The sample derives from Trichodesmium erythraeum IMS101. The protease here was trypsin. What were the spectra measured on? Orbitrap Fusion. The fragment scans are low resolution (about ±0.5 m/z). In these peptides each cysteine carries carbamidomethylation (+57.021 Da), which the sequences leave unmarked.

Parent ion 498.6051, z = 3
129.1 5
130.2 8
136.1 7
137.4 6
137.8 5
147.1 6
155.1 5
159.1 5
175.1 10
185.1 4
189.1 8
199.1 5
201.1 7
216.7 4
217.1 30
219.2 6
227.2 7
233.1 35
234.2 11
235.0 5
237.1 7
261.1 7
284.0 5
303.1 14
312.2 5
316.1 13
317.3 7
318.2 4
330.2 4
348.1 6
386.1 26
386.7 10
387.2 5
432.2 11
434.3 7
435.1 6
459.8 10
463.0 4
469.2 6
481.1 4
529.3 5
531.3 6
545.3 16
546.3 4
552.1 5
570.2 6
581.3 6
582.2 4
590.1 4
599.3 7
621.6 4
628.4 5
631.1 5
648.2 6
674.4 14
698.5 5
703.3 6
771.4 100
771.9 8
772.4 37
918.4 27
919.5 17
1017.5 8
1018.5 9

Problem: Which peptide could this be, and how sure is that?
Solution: FLSEVFPELEKR (near certain, 99%)

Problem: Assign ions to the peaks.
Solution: 175.1 is y1, 217.1 is y3++, 233.1 is a2, 261.1 is b2, 303.1 is y2, 330.2 is b3-H2O, 348.1 is b3, 386.1 is y6++, 432.2 is y3, 459.8 is y7++, 545.3 is y4, 546.3 is y4 M+1, 674.4 is y5, 771.4 is y6, 918.4 is y7, 919.5 is y7 M+1, 1017.5 is y8